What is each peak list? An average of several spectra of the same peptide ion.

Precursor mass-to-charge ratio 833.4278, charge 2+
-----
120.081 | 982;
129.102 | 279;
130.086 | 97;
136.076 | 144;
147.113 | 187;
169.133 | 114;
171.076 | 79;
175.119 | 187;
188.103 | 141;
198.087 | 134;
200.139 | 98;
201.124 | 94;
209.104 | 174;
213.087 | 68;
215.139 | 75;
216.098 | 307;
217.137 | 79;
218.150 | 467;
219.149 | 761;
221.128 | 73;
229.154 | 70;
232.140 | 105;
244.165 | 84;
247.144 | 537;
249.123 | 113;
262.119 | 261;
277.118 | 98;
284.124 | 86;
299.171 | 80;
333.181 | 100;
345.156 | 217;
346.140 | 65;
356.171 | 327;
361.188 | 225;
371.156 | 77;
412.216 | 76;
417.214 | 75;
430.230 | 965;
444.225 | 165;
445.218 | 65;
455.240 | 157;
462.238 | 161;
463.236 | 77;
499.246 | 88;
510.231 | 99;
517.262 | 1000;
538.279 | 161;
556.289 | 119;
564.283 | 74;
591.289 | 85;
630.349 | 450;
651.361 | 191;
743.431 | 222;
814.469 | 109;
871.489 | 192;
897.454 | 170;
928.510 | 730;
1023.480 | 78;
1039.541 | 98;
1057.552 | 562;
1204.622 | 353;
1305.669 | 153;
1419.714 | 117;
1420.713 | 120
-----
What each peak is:
- immonium F, 120.081
- y1-H2O, 129.102
- y1-NH3, 130.086
- y1, 147.113
- int NT-CO, 188.103
- int NT-H2O, 198.087
- y2-H2O, 200.139
- y2-NH3, 201.124
- int PD, 213.087
- int NT, 216.098
- y2, 218.150
- a2, 219.149
- int TF-CO, 221.128
- b2, 247.144
- int TF, 249.123
- int FN, 262.119
- int FE, 277.118
- int PDA, 284.124
- int GGAI, 299.171
- y3, 333.181
- b3, 361.188
- int SPDA, 371.156
- y4-H2O, 412.216
- y4, 430.230
- b4-H2O, 444.225
- b4, 462.238
- b4 13C, 463.236
- y5-H2O, 499.246
- int FNTF, 510.231
- y5, 517.262
- b5-H2O, 591.289
- y6, 630.349
- y7, 743.431
- y8, 814.469
- y9, 871.489
- y10, 928.510
- y11-H2O, 1039.541
- y11, 1057.552
- y12, 1204.622
- y13, 1305.669
- y14, 1419.714
- y14 13C, 1420.713
Interpretation: VFNTFEGGAIISPDAK, probability 99%
Mods: none; Chemical formula: C76H116N18O24; Calculated mass: 1664.8410 Da; Cleavages seen: 14 of 15

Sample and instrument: Organism of origin: Escherichia coli. Fragmentation type: HCD.